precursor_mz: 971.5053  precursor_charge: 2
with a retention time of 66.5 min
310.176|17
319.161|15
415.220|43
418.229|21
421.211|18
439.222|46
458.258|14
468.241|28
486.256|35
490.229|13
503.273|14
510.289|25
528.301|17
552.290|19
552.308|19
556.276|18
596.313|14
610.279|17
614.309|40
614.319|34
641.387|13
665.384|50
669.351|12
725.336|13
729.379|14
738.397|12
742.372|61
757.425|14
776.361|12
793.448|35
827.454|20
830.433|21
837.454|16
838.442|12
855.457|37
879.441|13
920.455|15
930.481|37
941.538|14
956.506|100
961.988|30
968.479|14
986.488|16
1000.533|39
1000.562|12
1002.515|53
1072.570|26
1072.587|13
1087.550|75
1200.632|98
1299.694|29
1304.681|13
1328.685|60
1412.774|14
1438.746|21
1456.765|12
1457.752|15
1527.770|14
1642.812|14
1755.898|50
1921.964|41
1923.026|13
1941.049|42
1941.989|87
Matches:
  SVIDAQQLMYQLLEYK: almost certain, 99%
Mods: none | Elemental formula: C88H140N20O27S | Matched intensity: 59% | Bonds covered: 13 of 15 | Source protein: Triosephosphate isomerase (tpiA, A0A3M7L7U7) | Residues: 15-30 | Protein's organism: Chryseobacterium nematophagum | Neutral mass: 1940.996 Da
Fragment ions:
y2 310.18
b4 415.22
y3-H2O 421.21
y3 439.22
a5 458.26
b5-H2O 468.24
b5 486.26
y4 552.31
b6-H2O 596.31
b6 614.32
y5 665.38
b7-NH3 725.34
b7 742.37
y6 793.45
b8-H2O 837.45
b8-NH3 838.44
b8 855.46
y7 956.51
b9-H2O 968.48
b9 986.49
y8 1087.55
y9 1200.63
y10 1328.69
y11-H2O 1438.75
y11 1456.77
y12 1527.77
y13 1642.81
y14 1755.90
parent 1941.99

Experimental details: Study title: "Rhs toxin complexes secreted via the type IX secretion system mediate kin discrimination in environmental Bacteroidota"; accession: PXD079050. Species sampled: Chryseobacterium nematophagum. Conditions of this sample: material: culture supernatant (secreted proteins); genotype: wild type; time: overnight culture; extract: TCA precipitation. The proteins underwent trypsin digestion. Mass spectrometer used: timsTOF HT.